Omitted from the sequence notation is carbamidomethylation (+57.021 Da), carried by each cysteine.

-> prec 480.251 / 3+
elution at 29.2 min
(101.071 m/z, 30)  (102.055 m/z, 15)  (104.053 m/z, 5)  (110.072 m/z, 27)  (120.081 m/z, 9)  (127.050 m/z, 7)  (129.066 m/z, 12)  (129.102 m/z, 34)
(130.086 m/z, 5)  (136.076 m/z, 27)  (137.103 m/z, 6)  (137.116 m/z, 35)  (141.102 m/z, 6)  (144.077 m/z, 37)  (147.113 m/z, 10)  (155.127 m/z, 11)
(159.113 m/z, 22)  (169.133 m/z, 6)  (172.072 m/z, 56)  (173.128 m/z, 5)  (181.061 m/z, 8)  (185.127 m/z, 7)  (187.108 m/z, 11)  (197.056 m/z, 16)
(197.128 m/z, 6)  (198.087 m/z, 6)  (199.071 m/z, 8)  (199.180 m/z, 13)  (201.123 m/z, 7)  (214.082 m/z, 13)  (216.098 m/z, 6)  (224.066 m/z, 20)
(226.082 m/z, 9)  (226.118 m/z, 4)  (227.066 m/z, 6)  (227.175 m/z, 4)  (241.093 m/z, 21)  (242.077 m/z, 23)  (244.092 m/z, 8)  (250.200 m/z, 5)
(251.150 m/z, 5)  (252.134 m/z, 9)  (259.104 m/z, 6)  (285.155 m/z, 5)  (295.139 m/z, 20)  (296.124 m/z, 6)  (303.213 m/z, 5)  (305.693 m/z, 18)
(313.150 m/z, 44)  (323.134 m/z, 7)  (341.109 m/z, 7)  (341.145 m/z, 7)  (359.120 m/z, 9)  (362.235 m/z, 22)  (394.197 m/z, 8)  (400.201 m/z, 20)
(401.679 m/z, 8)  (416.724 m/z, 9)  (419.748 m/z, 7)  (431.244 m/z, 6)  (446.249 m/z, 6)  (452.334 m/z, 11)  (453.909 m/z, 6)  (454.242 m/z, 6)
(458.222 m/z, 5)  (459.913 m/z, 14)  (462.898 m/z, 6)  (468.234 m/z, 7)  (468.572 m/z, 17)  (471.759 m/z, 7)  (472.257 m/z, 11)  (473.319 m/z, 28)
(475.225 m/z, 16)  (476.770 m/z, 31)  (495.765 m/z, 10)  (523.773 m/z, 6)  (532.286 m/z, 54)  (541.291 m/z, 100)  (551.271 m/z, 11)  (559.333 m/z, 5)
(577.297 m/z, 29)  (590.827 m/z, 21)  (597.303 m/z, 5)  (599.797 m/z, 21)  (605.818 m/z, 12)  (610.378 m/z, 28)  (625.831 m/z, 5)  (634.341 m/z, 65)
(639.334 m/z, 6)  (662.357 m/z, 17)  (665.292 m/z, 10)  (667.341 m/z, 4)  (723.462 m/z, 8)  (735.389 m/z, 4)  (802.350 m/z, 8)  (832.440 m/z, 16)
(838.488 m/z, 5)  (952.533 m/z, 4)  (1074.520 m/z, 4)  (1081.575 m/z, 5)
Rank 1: [Carbamyl]-QSVENDIHGLRK (secure)
Calculated mass: 1437.7324 Da
Peak labels:
y9++	541.29
y11++	634.34
b1	172.07
y9-H2O++	532.29
a1	144.08
y1-H2O	129.10
y8++	476.77
immonium Q	101.07
y4	473.32
y5	610.38
immonium H	110.07
b2-NH3	242.08
int SV-CO	159.11
y6++	362.24
y10++	590.83
b2-H2O	241.09
y5++	305.69
immonium E	102.06
int SV	187.11
y1	147.11
int END	359.12
int EN-H2O	226.08
int EN	244.09
y6	723.46
b3-NH3	341.15
y7++	419.75
int END-H2O	341.11
b2	259.10
int EN-CO	216.10
y11-NH3++	625.83
y9	1081.58
y1-NH3	130.09
int IH	251.15
y2	303.21
y7	838.49
y8	952.53

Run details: Sample origin: Homo sapiens. Conditions of this sample: material: cells; strain: 143B.TK- and its rho0 derivative (mixed); method: SILAC labelling, Q Exactive; silac mix: rho0 cells versus parental 143B.TK- cells. Digestion protease: trypsin. Fragmentation: HCD.